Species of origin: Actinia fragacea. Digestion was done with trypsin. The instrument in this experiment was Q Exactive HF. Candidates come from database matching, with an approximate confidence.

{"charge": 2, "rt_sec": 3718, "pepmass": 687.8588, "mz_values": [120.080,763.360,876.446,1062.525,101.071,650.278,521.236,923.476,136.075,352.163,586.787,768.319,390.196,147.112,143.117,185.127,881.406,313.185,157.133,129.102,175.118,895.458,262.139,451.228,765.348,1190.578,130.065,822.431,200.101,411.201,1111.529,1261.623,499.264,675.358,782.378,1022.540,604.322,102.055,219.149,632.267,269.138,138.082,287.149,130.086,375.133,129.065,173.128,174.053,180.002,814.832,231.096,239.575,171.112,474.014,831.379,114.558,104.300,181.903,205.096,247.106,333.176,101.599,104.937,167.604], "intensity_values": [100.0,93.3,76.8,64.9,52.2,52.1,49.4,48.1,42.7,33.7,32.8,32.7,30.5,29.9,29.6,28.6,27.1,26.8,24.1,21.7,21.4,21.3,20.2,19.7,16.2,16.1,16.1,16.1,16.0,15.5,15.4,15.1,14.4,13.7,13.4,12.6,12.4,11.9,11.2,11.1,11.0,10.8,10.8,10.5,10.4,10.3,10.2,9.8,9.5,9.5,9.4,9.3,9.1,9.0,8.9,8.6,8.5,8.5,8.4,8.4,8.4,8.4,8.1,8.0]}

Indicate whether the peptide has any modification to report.
No reportable modification.

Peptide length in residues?
Number of residues: 12.

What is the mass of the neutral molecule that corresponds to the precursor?
The expression (m/z − 1.00728) × 2 evaluates to 1373.703 Da.

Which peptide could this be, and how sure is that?
IAQWLLEMGADK (near certain)

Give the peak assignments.
101.071 is immonium Q, 102.055 is immonium E, 129.065 is GA internal, 129.102 is y(1)-H2O, 130.086 is y(1)-NH3, 147.112 is y(1), 157.133 is a(2), 185.127 is b(2), 200.101 is AQ internal, 262.139 is y(2), 313.185 is b(3), 333.176 is y(3), 375.133 is MGAD internal, 390.196 is y(4), 499.264 is b(4), 521.236 is y(5), 586.787 is y(10)-H2O^2, 632.267 is y(6)-H2O, 650.278 is y(6), 763.360 is y(7), 876.446 is y(8), 1062.525 is y(9), 1190.578 is y(10), 1261.623 is y(11)

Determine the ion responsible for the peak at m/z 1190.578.
m/z 1190.578 is labelled y(10), which refers to the last 10 residues (QWLLEMGADK), charge 1+.

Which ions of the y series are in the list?
y1, y2, y3, y4, y5, y6, y7, y8, y9, y10 and y11.

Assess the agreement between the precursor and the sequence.
Calculated m/z 687.8579 implies an error of +1.3 ppm.